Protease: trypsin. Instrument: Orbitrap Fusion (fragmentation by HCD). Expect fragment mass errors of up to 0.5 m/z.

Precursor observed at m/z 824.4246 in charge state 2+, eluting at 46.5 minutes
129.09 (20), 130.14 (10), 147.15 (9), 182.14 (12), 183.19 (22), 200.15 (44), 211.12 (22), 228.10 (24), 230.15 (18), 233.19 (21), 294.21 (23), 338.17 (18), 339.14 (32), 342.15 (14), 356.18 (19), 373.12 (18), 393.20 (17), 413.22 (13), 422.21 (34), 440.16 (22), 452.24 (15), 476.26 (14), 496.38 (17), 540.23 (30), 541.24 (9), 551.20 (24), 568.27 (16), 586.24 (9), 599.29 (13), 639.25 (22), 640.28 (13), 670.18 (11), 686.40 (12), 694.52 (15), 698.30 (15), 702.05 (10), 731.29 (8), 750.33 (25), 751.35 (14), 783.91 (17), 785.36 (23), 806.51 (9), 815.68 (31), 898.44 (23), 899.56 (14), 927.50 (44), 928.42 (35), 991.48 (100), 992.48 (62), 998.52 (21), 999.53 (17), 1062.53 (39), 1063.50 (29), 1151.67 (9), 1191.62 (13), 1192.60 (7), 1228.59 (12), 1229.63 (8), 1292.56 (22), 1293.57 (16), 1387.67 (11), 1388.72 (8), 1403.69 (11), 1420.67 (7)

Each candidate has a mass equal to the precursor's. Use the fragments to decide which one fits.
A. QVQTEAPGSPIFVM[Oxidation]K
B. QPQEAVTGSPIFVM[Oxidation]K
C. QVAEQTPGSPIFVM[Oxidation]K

A (QVQTEAPGSPIFVM[Oxidation]K). The b and y ion matches total 15 for A, 6 for B and 10 for C.

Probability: 99%
Matched peaks: {"y1": 147.15, "y2": 294.21, "y3": 393.20, "y4": 540.23, "y6": 750.33, "y9": 991.48, "y9^2": 496.38, "y10": 1062.53, "y11": 1191.62, "y12": 1292.56, "y13": 1420.67, "b2": 228.10, "b3": 356.18, "b5": 586.24, "b9": 898.44, "y1-H2O": 129.09, "y13-NH3": 1403.69, "b2-NH3": 211.12, "b3-H2O": 338.17, "b3-NH3": 339.14, "b4-NH3": 440.16, "b5-H2O": 568.27, "b6-H2O": 639.25, "a2": 200.15, "prec-H2O^2": 815.68, "y4+i": 541.24, "y6+i": 751.35, "b9+i": 899.56, "y9+i": 992.48, "y10+i": 1063.50, "y11+i": 1192.60, "y12+i": 1293.57}